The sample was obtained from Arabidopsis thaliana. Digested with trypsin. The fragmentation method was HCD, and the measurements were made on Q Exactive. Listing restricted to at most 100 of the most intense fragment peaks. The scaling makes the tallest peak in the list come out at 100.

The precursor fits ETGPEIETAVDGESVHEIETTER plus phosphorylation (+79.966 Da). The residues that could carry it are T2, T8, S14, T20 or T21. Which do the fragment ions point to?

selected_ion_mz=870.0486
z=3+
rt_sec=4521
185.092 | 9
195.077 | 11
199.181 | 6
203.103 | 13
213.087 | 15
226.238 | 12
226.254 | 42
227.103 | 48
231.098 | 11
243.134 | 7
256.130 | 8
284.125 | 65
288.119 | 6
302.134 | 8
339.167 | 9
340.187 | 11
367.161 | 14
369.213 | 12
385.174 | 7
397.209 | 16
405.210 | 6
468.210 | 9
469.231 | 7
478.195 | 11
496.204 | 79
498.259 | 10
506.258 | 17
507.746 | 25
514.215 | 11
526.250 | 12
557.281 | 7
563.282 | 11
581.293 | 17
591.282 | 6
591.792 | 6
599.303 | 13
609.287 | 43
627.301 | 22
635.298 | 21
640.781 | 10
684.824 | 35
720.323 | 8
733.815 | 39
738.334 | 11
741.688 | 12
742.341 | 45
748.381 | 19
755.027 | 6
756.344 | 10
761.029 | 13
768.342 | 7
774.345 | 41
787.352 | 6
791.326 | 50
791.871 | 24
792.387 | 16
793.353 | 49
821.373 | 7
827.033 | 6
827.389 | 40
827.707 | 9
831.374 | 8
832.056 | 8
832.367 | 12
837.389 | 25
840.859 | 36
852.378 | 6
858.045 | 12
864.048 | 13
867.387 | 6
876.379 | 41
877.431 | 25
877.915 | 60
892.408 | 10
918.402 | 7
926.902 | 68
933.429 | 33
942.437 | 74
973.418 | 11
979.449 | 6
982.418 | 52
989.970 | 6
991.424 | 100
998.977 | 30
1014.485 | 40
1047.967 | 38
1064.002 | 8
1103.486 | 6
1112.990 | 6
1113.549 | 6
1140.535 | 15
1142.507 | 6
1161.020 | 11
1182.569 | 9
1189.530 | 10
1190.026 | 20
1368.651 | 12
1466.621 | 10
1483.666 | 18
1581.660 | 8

S14 bears the modification, and the peptide is ETGPEIETAVDGES(ph)VHEIETTER. S14 fits y12++ at 733.815, y13++ at 791.326 and y15++ at 876.379; the alternative, T8, fails to. y8++ at 507.746, y7+ at 877.431 and y8+ at 1014.485 can be matched with the modification on S14, but not with it on T20. It is S14, and not T21, that fits y8++ at 507.746, y7+ at 877.431 and y8+ at 1014.485.

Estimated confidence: 99%
Identified fragments:
203.103 → a2+
213.087 → b2-H2O+
227.103 → internal PE
231.098 → b2+
243.134 → internal EI
256.130 → internal TGP
284.125 → internal GPE
288.119 → b3+
302.134 → internal ETA
340.187 → internal PEI
367.161 → b4-H2O+
385.174 → b4+
397.209 → internal GPEI
405.210 → y3+
469.231 → internal PEIE
496.204 → b5-H2O+
506.258 → y4+
507.746 → y8++
514.215 → b5+
557.281 → y9++
591.792 → y10-H3PO4++
599.303 → a6+
609.287 → b6-H2O+
627.301 → b6+
635.298 → y5+
640.781 → y10++
684.824 → y12-H3PO4++
733.815 → y12++
738.334 → b7-H2O+
742.341 → y13-H3PO4++
748.381 → y6+
756.344 → b7+
774.345 → y20+++
791.326 → y13++
791.871 → y14-H3PO4++
793.353 → y21+++
827.033 → y22+++
827.389 → y15-H3PO4++
837.389 → precursor-H3PO4+++
840.859 → y14++
864.048 → precursor-H2O+++
876.379 → y15++
877.431 → y7+
877.915 → y16-H3PO4++
926.902 → y16++
942.437 → y17-H3PO4++
982.418 → y17-H2O++
991.424 → y17++
998.977 → y18-H3PO4++
1014.485 → y8+
1047.967 → y18++
1103.486 → y19-H2O++
1113.549 → y9+
1140.535 → y21-H3PO4++
1161.020 → y20++
1182.569 → y10-H3PO4+
1189.530 → y21++
1190.026 → y21++ iso1
1368.651 → y12-H3PO4+
1466.621 → y12+
1483.666 → y13-H3PO4+
1581.660 → y13+